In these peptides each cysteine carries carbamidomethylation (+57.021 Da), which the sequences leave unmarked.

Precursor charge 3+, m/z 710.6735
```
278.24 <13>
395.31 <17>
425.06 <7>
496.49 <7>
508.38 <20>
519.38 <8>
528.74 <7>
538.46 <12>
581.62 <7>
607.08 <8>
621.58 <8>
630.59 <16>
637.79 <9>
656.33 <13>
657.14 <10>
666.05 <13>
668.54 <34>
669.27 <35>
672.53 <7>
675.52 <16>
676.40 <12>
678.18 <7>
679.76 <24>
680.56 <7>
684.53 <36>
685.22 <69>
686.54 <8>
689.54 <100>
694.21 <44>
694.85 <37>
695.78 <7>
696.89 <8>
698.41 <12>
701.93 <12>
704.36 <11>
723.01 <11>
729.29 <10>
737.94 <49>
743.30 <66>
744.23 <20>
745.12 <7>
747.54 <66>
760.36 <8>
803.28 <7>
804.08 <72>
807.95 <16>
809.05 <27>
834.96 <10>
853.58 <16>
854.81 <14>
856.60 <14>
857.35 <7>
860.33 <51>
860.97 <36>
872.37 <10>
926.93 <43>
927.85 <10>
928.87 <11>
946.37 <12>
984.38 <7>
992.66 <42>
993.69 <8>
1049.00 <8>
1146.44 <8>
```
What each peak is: 278.24 [y2], 496.49 [y4], 656.33 [y5], 743.30 [y6], 856.60 [y7], 528.74 [y9^2], 519.38 [b4], 689.54 [b6], 760.36 [b7], 538.46 [b10^2], 694.21 [b13^2], 737.94 [b14^2], 853.58 [b16^2], 926.93 [b17^2], 992.66 [b18^2], 672.53 [b6-17], 729.29 [b14-18^2], 809.05 [b15-18^2], 744.23 [y6 isotope]
Proposed peptide: YQVQAVADEAAQISCAFMK
Probability: 99%
Runners-up: n/a
PTMs: only the fixed ones
Calculated monoisotopic mass: 2128.9922 Da
Precursor error: +3.1 ppm
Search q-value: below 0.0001
Neutral mass: 2128.999 Da

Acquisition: The origin of the sample is Eubacterium limosum. Recorded for this sample: strain: ATCC 8486; genome: CP019962.1; material: cells; treatment: gamma-butyrobetaine as growth substrate; dose: 50 mM; medium: defined anaerobic low salt medium. Proteins were subjected to digestion with trypsin. Tandem mass spectra were obtained on Orbitrap Fusion. Expect fragment mass errors of up to 0.5 m/z.